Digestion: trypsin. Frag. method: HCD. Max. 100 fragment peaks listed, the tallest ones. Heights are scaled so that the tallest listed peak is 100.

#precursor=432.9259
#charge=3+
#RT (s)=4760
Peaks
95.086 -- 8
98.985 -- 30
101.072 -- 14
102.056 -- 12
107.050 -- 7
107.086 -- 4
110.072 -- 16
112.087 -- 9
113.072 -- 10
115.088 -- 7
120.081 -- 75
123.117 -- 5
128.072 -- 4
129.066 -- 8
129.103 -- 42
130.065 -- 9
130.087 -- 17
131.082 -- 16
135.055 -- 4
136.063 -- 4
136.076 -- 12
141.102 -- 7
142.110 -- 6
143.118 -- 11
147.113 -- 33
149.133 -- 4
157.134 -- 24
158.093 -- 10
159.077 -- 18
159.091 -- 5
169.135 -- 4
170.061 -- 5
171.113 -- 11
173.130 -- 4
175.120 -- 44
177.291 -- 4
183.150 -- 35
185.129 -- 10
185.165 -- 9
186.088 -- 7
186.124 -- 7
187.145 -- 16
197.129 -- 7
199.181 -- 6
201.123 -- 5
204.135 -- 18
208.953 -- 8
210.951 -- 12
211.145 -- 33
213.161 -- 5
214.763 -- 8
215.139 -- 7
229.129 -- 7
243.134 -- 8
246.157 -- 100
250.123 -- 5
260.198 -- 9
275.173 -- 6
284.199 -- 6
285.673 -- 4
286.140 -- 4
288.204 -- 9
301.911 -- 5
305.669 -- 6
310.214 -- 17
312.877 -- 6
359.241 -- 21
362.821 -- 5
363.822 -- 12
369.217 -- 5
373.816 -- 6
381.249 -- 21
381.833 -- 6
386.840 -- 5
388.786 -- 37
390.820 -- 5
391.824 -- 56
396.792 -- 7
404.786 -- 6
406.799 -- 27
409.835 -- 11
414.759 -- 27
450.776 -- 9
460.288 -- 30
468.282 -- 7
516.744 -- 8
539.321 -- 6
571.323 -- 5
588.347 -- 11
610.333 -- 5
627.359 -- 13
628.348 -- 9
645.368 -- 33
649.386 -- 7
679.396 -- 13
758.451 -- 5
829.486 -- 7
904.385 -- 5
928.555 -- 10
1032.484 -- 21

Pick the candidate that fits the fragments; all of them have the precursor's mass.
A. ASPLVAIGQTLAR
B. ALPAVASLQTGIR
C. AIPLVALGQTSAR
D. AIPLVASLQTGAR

A, namely ASPLVAIGQTLAR. b and y ions matched to peaks: 13 for A, 3 for B, 3 for C and 4 for D.

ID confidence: confident
Peak identities: 101.072: Imm-Q | 112.087: Imm-R-NH3 | 131.082: a2+ | 158.093: y1-NH3+ | 159.077: b2+ | 175.120: y1+ | 229.129: y2-NH3+ | 246.157: y2+ | 284.199: internal LVA | 285.673: y5-H2O++ | 310.214: internal PLV | 359.241: y3+ | 369.217: b4+ | 381.249: internal PLVA | 460.288: y4+ | 468.282: b5+ | 539.321: b6+ | 571.323: y5-NH3+ | 588.347: y5+ | 627.359: y6-H2O+ | 628.348: y6-NH3+ | 645.368: y6+ | 758.451: y7+ | 829.486: y8+ | 928.555: y9+